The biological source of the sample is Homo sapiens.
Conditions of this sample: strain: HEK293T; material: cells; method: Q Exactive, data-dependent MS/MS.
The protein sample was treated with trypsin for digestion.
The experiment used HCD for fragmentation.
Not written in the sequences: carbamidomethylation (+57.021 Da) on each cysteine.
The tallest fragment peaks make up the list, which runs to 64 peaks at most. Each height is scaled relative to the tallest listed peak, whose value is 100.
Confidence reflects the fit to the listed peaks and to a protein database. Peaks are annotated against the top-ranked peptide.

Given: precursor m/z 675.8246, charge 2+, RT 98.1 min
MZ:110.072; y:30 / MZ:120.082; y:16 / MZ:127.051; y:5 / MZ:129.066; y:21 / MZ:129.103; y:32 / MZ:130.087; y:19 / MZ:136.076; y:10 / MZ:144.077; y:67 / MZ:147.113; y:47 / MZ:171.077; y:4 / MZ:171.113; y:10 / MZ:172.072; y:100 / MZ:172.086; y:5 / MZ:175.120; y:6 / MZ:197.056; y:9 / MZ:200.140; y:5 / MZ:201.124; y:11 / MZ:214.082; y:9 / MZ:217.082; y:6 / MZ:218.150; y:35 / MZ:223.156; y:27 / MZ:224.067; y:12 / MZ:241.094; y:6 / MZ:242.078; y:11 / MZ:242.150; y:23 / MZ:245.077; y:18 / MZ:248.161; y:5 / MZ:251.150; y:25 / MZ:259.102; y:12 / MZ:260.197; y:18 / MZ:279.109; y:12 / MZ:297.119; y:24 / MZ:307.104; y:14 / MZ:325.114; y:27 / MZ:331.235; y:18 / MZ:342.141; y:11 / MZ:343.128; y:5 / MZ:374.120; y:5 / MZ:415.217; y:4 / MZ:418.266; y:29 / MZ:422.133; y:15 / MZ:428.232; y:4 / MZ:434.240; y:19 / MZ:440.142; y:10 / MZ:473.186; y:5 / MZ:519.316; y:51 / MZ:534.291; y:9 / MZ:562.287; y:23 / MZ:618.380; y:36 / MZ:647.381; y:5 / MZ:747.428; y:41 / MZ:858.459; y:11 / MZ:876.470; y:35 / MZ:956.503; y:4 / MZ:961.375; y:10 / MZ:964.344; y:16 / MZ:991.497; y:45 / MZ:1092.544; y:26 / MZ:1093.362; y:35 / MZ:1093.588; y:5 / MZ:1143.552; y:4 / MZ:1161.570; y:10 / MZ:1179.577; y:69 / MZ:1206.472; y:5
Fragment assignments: 172.07 b1 | 1179.58 y11 | 144.08 a1 | 519.32 y5 | 147.11 y1 | 991.50 y9 | 747.43 y7 | 618.38 y6 | 218.15 y2 | 876.47 y8 | 129.10 y1-18 | 418.27 y4 | 1092.54 y10 | 130.09 y1-17 | 331.24 y3 | 245.08 int DE | 259.10 b2 | 242.08 b2-17 | 342.14 b3-18 | 201.12 y2-17 | 858.46 y8-18 | 1161.57 y11-18 | 241.09 b2-18 | 217.08 int TD | 374.12 int DEE | 200.14 y2-18 | 473.19 int DEEV | 343.13 b3-17
Likeliest peptide: (carb)-QSTDEEVTSLAK
Probability correct: 99%
Modifications: carbamylation on the N-terminus | Elemental formula: C54H91N15O25 | Matched intensity: 61% | Protein's organism: Homo sapiens | Neutral mass: 1349.635 Da